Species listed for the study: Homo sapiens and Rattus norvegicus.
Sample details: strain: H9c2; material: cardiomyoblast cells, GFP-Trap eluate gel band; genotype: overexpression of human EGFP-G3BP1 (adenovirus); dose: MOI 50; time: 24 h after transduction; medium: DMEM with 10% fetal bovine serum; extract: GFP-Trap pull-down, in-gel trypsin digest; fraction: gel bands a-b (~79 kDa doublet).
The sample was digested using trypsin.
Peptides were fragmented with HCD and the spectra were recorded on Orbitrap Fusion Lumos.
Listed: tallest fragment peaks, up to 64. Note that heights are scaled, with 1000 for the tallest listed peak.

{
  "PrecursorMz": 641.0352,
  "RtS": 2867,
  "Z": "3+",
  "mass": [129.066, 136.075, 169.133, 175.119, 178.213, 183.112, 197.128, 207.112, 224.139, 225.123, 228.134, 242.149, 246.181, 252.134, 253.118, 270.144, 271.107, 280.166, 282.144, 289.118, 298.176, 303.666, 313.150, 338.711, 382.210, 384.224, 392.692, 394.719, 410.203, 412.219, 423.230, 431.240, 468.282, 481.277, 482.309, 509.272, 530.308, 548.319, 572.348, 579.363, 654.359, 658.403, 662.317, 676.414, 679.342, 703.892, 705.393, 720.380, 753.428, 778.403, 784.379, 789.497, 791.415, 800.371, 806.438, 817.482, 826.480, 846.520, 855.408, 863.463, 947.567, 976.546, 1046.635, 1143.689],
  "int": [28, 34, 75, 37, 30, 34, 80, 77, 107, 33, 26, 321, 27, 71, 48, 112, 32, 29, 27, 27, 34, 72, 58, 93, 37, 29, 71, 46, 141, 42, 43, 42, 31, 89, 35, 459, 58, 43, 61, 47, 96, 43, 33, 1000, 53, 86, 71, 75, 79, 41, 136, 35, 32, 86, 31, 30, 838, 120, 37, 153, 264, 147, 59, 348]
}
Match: (+42.01)-NLPPSGAVPVTGIPPHVVK (prob. 55%)
Explained peaks: 246.18 (y2) | 482.31 (y4) | 579.36 (y5) | 676.41 (y6) | 338.71 (y6++) | 789.50 (y7) | 846.52 (y8) | 947.57 (y9) | 1046.64 (y10) | 1143.69 (y11) | 572.35 (y11++) | 826.48 (y17++) | 270.14 (b2) | 679.34 (b7) | 778.40 (b8) | 817.48 (y17-H2O++) | 252.13 (b2-H2O) | 253.12 (b2-NH3) | 662.32 (b7-NH3) | 129.07 (a1) | 242.15 (a2) | 169.13 (internal-VP-CO) | 197.13 (internal-VP) | 228.13 (internal-GAV) | 280.17 (internal-PVT-H2O) | 282.14 (internal-PPS) | 298.18 (internal-PVT) | 313.15 (internal-PSGA) | 410.20 (internal-PPSGA) | 412.22 (internal-PSGAV) | 431.24 (internal-PPHV) | 468.28 (internal-PVTGI) | 509.27 (internal-PPSGAV) | 530.31 (internal-PPHVV)